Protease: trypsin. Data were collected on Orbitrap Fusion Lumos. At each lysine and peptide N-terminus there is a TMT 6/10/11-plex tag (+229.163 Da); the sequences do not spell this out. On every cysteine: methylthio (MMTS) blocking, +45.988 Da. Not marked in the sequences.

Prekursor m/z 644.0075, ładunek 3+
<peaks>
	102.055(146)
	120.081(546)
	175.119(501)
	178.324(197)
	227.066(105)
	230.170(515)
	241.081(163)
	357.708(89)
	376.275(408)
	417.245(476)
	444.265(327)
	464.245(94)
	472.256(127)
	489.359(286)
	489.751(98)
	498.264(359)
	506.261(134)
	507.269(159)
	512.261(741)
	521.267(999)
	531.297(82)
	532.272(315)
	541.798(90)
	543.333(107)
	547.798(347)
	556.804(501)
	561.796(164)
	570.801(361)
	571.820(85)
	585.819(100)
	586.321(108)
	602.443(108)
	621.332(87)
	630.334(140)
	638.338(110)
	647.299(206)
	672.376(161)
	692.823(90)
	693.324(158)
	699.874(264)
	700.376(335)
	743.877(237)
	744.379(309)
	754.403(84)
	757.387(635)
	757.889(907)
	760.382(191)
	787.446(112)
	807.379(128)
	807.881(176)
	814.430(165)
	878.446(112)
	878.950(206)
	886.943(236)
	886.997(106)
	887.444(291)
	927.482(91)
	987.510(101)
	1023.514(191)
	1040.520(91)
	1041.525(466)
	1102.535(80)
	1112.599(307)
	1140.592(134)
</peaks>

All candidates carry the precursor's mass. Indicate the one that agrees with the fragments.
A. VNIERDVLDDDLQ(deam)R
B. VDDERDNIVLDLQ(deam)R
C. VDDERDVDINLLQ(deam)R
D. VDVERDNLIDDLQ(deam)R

D, which is VDVERDNLIDDLQ(deam)R. The b and y ion matches total 8 for A, 8 for B, 6 for C and 16 for D.

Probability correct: 98%
Fragment assignments: 175.119: y1 +R; 417.245: y3 +LQ(deam); 532.272: y4 +D; 647.299: y5 +D; 760.382: y6 +I; 987.510: y8 +NL; 1102.535: y9 +D; 743.877: y12^2 +VER; 444.265: b2 +VD; 543.333: b3 +V; 672.376: b4 +E; 472.256: b6^2 +RD; 585.819: b8^2 +NL; 699.874: b10^2 +ID; 757.387: b11^2 +D; 878.446: b13^2 +LQ(deam); 1040.520: b7-NH3; 102.055: imm(E); 230.170: cleaved tag; 586.321: b8^2 isotope; 700.376: b10^2 isotope; 744.379: y12^2 isotope; 757.889: b11^2 isotope; 878.950: b13^2 isotope